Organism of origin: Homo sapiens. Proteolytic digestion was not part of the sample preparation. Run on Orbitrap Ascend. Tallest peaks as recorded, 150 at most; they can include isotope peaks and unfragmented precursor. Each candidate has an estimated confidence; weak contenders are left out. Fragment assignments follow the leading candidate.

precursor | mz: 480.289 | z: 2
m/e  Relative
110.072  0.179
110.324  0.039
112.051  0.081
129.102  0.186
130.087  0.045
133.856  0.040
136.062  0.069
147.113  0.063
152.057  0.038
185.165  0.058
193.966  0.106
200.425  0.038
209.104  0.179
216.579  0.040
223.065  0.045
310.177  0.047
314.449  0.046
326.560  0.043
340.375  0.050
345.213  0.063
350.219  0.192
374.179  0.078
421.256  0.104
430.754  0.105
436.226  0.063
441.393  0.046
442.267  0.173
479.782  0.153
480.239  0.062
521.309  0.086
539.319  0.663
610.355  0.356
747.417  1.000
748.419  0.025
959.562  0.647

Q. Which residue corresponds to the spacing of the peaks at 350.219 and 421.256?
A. Taking the difference yields 71.037, in agreement with alanine (A), residue mass 71.037.

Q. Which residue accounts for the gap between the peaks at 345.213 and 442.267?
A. Measured gap 97.054 versus residue mass 97.053: a match to proline (P).

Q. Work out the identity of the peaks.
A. 747.417: y7; 539.319: y5; 959.562: p; 610.355: y6; 350.219: b3; 129.102: y1-18; 110.072: imm. H; 209.104: int. HA; 442.267: y4; 430.754: y8(2+); 421.256: b4; 521.309: y5-18; 345.213: y3; 147.113: y1; 185.165: a2; 130.087: y1-17; 748.419: y7+i

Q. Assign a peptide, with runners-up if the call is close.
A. VLHAPPPTK 99%

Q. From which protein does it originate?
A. ETS translocation variant 5 (ETV5, P41161), residues 79 to 87.

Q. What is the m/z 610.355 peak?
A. The peak at m/z 610.355 comes from y6, that is, the last 6 residues (APPPTK), charge 1+.

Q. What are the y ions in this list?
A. y1, y3, y4, y5, y6, y7 and y8.

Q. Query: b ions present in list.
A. b3 and b4.